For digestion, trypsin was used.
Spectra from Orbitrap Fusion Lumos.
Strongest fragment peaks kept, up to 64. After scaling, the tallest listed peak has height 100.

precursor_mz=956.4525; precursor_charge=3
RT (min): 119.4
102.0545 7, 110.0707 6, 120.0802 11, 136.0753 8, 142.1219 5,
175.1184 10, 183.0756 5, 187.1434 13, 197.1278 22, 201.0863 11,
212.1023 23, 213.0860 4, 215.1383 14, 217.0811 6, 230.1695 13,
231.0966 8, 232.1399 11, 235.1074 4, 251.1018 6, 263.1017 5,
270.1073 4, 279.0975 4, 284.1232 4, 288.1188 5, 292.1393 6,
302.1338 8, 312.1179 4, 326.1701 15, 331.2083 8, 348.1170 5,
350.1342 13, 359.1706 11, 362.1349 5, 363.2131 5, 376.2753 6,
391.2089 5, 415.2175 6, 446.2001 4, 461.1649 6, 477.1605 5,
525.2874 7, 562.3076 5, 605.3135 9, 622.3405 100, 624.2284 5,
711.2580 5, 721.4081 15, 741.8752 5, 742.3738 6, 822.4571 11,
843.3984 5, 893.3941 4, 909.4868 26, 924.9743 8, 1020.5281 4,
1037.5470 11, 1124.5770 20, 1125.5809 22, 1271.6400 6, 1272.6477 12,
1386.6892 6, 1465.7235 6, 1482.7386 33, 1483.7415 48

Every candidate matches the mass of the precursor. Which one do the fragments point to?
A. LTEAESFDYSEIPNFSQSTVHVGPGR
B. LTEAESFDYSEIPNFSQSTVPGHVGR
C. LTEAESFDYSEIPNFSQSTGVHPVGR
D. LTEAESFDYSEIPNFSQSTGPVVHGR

B (LTEAESFDYSEIPNFSQSTVPGHVGR). Matched b and y ion counts: 14 for A, 16 for B, 14 for C and 13 for D.

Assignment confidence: 99%
Fragment matches: 622.3405 (y6) | 1483.7415 (y14 M+1) | 1482.7386 (y14) | 909.4868 (y9) | 212.1023 (internal PN) | 197.1278 (b2-H2O) | 1125.5809 (y11 M+1) | 1124.5770 (y11) | 326.1701 (b3-H2O) | 721.4081 (y7) | 215.1383 (b2) | 187.1434 (a2) | 350.1342 (internal SFD) | 201.0863 (internal EA) | 1037.5470 (y10) | 232.1399 (y2) | 359.1706 (internal PNF) | 120.0802 (immonium F) | 822.4571 (y8) | 175.1184 (y1) | 605.3135 (y6-NH3) | 136.0753 (immonium Y) | 331.2083 (y3) | 231.0966 (internal TE) | 302.1338 (internal TEA) | 102.0545 (immonium E) | 525.2874 (y5) | 217.0811 (internal ES) | 1465.7235 (y14-NH3) | 415.2175 (b4) | 292.1393 (internal PGH) | 110.0707 (immonium H) | 251.1018 (internal YS) | 742.3738 (y14++ M+1) | 1271.6400 (y12) | 263.1017 (internal FD) | 741.8752 (y14++) | 391.2089 (internal VPGH) | 183.0756 (internal EA-H2O) | 288.1188 (internal AES) | 446.2001 (internal PNFS) | 1020.5281 (y10-NH3) | 235.1074 (internal SF) | 279.0975 (internal DY) | 213.0860 (internal TE-H2O) | 893.3941 (b8) | 270.1073 (internal AES-H2O) | 284.1232 (internal TEA-H2O)